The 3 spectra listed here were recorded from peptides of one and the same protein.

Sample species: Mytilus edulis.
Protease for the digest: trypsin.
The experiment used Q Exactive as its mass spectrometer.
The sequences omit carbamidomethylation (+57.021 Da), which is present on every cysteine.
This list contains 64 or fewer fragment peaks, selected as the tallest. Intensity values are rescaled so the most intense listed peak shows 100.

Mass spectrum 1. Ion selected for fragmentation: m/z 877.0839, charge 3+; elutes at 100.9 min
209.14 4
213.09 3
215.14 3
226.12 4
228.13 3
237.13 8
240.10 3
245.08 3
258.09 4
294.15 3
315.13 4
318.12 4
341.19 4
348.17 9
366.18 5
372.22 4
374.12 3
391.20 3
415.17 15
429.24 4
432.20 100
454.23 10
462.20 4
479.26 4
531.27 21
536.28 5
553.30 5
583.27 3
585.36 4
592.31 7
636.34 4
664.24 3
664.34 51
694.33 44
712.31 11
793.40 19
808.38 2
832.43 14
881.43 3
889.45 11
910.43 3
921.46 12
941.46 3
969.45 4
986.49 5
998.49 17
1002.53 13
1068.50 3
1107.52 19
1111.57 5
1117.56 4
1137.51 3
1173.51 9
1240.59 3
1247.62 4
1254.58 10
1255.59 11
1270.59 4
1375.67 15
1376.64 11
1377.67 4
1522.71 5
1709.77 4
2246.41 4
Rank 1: HVEIGQPAGLDEEFGEQVYVPCR
Certainty: 0.99
Identified fragments:
ion	m/z
a2	209.14
internal QP	226.12
internal QV	228.13
b2	237.13
internal DE	245.08
internal PC	258.09
internal GEQ	315.13
y2-NH3	318.12
b3-H2O	348.17
b3	366.18
internal DEE	374.12
internal QVY	391.20
y3-NH3	415.17
y3	432.20
internal PAGLD	454.23
internal FGEQ	462.20
b4	479.26
y4	531.27
b5	536.28
internal PAGLDE	583.27
a6	636.34
b6	664.34
y5	694.33
y6	793.40
b8	832.43
b9	889.45
y7	921.46
b10	1002.53
y9	1107.52
b11	1117.56
y10	1254.58
y10 M+1	1255.59
b14	1522.71

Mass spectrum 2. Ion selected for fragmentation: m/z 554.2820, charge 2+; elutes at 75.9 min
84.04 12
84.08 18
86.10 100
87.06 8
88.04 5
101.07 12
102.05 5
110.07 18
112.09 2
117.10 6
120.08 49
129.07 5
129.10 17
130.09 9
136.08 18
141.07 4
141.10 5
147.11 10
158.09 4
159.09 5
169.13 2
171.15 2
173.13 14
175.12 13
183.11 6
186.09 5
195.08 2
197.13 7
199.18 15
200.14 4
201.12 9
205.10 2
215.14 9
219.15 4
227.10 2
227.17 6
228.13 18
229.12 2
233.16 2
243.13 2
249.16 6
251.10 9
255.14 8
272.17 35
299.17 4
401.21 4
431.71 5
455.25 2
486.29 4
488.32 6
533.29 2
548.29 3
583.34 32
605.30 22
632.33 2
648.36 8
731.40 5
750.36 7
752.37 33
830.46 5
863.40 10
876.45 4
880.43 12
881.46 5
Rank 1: GAVQFGFEPR
Certainty: 0.99
Identified fragments:
ion	m/z
imm(E-H2O)	84.04
a2	101.07
imm(E)	102.05
imm(R-NH3)	112.09
imm(F)	120.08
b2	129.07
y1-NH3	158.09
y1	175.12
a3	200.14
b3	228.13
y2-NH3	255.14
y2	272.17
internal AVQ	299.17
y3	401.21
y7-H2O^2	431.71
y4	548.29
y5	605.30
y6	752.37
y7-NH3	863.40
y7	880.43

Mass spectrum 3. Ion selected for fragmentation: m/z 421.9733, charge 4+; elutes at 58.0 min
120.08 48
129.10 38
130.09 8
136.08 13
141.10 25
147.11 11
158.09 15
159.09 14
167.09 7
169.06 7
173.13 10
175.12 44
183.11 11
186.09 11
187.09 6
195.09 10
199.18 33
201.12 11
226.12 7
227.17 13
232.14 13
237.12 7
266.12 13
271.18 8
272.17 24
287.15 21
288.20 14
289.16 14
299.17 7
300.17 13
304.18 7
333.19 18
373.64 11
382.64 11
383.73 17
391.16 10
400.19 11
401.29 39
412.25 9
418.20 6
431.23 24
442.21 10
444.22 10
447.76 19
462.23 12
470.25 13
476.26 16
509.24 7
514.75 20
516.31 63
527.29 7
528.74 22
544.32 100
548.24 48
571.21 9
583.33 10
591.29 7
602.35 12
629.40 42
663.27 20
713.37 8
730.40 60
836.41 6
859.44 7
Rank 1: FREDDKAGHLDLLR
Certainty: 0.99
Identified fragments:
ion	m/z
imm(F)	120.08
y1-NH3	158.09
y1	175.12
internal AGH	266.12
y2-NH3	271.18
b2-NH3	287.15
y2	288.20
b2	304.18
y6^2	383.73
y3	401.29
y8^2	447.76
y4	516.31
b9^2	528.74
b4	548.24
y5	629.40
b5	663.27

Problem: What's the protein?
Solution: Uncharacterized protein (MEDL_5652, A0A8S3Q6Q1).

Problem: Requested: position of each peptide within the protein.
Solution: FREDDKAGHLDLLR (340-353), GAVQFGFEPR (483-492), HVEIGQPAGLDEEFGEQVYVPCR (537-559).

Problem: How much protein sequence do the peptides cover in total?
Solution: The covered part amounts to 47 of 638 residues (7%).